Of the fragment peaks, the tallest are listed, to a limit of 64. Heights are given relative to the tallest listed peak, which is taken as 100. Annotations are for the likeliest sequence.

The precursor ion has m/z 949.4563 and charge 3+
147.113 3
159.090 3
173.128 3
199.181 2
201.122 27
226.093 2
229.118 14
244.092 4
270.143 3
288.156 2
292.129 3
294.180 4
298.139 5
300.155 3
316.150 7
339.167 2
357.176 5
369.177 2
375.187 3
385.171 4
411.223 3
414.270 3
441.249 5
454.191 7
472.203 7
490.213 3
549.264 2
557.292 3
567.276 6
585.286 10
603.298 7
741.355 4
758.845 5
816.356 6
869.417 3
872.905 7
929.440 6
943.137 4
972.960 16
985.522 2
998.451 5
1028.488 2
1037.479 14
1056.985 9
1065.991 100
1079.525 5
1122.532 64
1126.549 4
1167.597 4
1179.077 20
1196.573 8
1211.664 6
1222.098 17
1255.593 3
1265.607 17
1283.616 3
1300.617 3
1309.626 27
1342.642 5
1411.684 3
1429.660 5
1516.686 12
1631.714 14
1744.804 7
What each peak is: y1 147.113; y2 294.180; y3 441.249; y6 741.355; y7 869.417; y8 998.451; y9 1126.549; y10 1255.593; y11 1342.642; y12 1429.660; y13 1516.686; y13++ 758.845; y14 1631.714; y14++ 816.356; y15 1744.804; y15++ 872.905; y16++ 929.440; y17++ 972.960; y18++ 1037.479; y19++ 1065.991; y20++ 1122.532; y21++ 1179.077; y24++ 1309.626; b2 229.118; b3 316.150; b5 490.213; b6 603.298; y18-H2O++ 1028.488; y19-H2O++ 1056.985; y24-H2O++ 1300.617; b3-H2O 298.139; b4-H2O 385.171; b5-H2O 472.203; b6-H2O 585.286; a2 201.122; a3 288.156; int NE 244.092; int IGE 300.155; int LSSS 375.187
ID: DLSSSLIGESLLDSSSEKEQGNEFFK (confident)
Molecular formula: C122H192N30O48
Explained intensity: 79%
Bonds covered: 21 of 25

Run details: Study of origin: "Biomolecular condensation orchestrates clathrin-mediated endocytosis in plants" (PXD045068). The sample was taken from Arabidopsis thaliana. Conditions of this sample: strain: PSB-D; material: cell suspension culture. Digest: trypsin. The spectra were recorded on Q Exactive.